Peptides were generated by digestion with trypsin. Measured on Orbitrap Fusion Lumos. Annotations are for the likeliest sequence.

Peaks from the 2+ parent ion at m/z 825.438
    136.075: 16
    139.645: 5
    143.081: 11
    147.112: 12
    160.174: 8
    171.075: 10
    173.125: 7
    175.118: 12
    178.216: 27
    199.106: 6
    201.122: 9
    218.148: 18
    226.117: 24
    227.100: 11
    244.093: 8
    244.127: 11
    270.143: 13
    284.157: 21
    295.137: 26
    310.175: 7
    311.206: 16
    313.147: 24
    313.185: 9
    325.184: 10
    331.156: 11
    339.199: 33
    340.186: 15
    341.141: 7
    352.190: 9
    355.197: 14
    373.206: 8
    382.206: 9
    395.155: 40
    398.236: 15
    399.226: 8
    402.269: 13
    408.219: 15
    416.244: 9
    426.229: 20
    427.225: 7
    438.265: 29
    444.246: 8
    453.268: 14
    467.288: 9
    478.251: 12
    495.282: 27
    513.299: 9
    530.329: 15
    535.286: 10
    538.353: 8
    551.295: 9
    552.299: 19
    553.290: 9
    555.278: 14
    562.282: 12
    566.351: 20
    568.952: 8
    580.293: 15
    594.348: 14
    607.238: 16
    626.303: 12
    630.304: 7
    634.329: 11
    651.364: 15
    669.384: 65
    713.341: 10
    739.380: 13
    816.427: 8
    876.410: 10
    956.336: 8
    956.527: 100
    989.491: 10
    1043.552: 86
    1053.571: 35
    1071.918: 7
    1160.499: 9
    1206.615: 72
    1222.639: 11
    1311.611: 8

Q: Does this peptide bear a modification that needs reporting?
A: Negative.

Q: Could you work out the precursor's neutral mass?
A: 1648.861 Da, the result of (m/z minus 1.00728) times 2.

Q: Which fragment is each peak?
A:
* 147.112 = y1 +K
* 218.148 = y2 +A
* 402.269 = y4 +AI
* 530.329 = y5 +Q
* 956.527 = y9
* 1043.552 = y10 +S
* 1206.615 = y11 +Y
* 143.081 = b2 +AA
* 244.127 = b3 +T
* 331.156 = b4 +S
* 444.246 = b5 +L
* 201.122 = y2-NH3
* 513.299 = y5-NH3
* 651.364 = y12-H2O++
* 226.117 = b3-H2O
* 313.147 = b4-H2O
* 426.229 = b5-H2O
* 416.244 = a5
* 816.427 = prec-H2O++
* 313.185 = int IQA
* 373.206 = int ATSL
* 136.075 = imm Y

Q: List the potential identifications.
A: AATSLYSPESIQAIAK
P(correct): 0.99

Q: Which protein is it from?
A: D-beta-hydroxybutyrate dehydrogenase, mitochondrial (BDH1, Q02338), residues 243 to 258.